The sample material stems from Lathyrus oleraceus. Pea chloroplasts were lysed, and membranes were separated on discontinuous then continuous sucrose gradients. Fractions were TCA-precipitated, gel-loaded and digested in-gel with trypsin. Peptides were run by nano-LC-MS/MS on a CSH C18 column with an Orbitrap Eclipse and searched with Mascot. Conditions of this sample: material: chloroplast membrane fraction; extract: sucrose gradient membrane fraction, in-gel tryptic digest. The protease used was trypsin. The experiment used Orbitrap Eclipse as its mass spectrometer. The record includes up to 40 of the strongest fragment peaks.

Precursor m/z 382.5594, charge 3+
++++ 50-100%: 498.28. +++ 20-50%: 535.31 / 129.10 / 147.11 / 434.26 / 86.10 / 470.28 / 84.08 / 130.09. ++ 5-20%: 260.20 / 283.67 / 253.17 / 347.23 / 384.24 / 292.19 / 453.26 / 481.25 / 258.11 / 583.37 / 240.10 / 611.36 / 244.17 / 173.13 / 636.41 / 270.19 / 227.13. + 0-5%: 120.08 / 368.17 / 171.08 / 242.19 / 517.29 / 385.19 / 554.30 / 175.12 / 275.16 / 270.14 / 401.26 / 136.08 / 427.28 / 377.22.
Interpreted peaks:
mz,ion
84.08,immonium K-NH3
86.10,immonium L/I
129.10,y1-H2O
130.09,y1-NH3
147.11,y1
242.19,y2-H2O
253.17,b2-NH3
260.20,y2
270.19,b2
347.23,y3
384.24,b3
385.19,int RNN
434.26,y4
470.28,a4
481.25,b4-NH3
498.28,b4
517.29,y5-H2O
535.31,y5
583.37,a5
611.36,b5
Peptide: IRNNLTSSLK (confidence 0.99)
Chemical formula: C48H88N16O16; Mass error: -0.0 ppm; Explained intensity: 78%; Cleavages seen: 8 of 9; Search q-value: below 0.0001; From protein: dihydrolipoyl dehydrogenase (KIW84_040884, A0A9D4X8H0); Protein positions: 175-184; Order taken from the database: I1-R2